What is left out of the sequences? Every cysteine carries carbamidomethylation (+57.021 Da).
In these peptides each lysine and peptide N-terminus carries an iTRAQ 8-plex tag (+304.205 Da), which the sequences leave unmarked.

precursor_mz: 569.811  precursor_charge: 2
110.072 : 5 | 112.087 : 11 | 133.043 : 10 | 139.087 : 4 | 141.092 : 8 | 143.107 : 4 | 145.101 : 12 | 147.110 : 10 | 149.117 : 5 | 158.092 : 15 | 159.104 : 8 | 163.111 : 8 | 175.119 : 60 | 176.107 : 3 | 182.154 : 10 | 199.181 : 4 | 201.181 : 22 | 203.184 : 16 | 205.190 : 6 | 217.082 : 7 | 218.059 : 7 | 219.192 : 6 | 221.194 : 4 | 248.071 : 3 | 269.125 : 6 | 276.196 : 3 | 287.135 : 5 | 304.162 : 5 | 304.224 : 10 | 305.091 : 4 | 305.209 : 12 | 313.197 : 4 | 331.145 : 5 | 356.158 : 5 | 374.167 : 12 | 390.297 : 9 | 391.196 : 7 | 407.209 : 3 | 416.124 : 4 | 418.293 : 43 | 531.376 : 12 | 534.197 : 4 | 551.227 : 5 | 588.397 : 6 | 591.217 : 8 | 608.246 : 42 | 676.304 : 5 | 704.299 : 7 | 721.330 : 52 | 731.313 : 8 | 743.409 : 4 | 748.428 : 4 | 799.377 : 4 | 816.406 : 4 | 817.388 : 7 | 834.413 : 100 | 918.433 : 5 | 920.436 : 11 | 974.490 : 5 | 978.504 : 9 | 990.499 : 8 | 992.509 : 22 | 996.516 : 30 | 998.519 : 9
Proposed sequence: LIGCSER
Reliability: 0.99
Modified residues: only the fixed ones
Calculated monoisotopic mass: 1137.6119 Da
Matched intensity: 43%
Cleavages seen: 6 of 6
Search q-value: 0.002
Order not shown by the fragments: none
Assigned peaks: 175.12 = y1, 304.16 = y2, 391.20 = y3, 551.23 = y4, 608.25 = y5, 721.33 = y6, 418.29 = b1, 531.38 = b2, 588.40 = b3, 748.43 = b4, 158.09 = y1-NH3, 287.14 = y2-NH3, 374.17 = y3-NH3, 534.20 = y4-NH3, 591.22 = y5-NH3, 704.30 = y6-NH3, 390.30 = a1, 305.09 = GCS internal, 331.15 = IGC internal, 112.09 = imm R-NH3, 133.04 = imm C(cam)

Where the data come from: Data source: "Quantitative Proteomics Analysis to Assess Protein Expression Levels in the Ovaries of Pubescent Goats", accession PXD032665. Organism: Capra hircus. Recorded for this sample: strain: Anhui white goat; material: ovary; itraq mix: prepubertal and pubertal ovaries. Proteolysis was carried out with trypsin. MS instrument: Q Exactive HF.